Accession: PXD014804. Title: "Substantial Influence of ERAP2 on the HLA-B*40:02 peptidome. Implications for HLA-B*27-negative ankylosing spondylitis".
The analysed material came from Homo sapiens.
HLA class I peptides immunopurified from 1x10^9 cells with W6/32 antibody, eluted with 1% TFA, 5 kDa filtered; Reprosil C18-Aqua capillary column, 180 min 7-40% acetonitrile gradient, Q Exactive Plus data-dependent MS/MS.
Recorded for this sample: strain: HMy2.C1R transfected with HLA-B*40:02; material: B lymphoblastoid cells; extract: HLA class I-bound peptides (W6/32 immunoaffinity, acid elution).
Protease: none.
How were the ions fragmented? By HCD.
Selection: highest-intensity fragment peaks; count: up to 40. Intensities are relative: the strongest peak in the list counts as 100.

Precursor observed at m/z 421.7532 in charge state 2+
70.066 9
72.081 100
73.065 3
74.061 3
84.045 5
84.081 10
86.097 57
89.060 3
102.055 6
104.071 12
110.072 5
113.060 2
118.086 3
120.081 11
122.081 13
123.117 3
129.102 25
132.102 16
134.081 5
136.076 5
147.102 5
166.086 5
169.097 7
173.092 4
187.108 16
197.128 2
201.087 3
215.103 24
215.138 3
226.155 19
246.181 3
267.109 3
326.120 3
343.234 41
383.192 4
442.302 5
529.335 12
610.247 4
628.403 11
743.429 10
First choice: VDVSVPKV, probability 99%
Molecular formula: C38H67N9O12
Monoisotopic mass: 841.4909 Da
Bonds covered: 7 of 7
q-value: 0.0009
Protein's organism: Homo sapiens
Precursor neutral mass: 841.492 Da
Labelled peaks:
ion	m/z
imm P	70.066
imm V	72.081
imm K-NH3	84.081
y1	118.086
a2	187.108
VP internal	197.128
b2	215.103
PK internal	226.155
y2	246.181
y3	343.234
b4-H2O	383.192
y4	442.302
y5	529.335
y6	628.403
y7	743.429